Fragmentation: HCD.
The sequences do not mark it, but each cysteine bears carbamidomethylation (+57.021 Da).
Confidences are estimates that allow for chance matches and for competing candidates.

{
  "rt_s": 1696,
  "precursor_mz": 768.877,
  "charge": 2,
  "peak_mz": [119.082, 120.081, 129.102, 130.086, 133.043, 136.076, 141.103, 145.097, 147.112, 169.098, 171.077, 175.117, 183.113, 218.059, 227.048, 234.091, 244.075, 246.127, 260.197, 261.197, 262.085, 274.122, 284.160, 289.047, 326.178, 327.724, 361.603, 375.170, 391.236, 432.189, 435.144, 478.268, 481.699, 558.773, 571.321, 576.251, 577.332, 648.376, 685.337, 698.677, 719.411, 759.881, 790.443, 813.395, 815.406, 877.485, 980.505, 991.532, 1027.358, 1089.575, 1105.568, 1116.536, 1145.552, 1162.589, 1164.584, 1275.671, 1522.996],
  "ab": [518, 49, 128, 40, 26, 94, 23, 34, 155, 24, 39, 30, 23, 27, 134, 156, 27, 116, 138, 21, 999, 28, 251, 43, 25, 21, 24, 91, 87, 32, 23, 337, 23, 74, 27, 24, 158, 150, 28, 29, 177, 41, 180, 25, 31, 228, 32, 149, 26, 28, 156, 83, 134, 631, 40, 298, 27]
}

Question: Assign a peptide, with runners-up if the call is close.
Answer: TCIGNNSAAAVSMLK, probability 99%

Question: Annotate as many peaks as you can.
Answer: y1 at 147.112, y2 at 260.197, y3 at 391.236, y4 at 478.268, y5 at 577.332, y6 at 648.376, y7 at 719.411, y8 at 790.443, y9 at 877.485, y10 at 991.532, y11 at 1105.568, y12 at 1162.589, y13 at 1275.671, b2 at 262.085, b3 at 375.170, b4 at 432.189, y1-H2O at 129.102, y1-NH3 at 130.086, y12-NH3 at 1145.552, b2-H2O at 244.075, a2 at 234.091, prec-H2O^2 at 759.881, internal-CI-CO at 246.127, internal-CI at 274.122, imm C(cam) at 133.043

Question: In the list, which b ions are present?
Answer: b2, b3 and b4.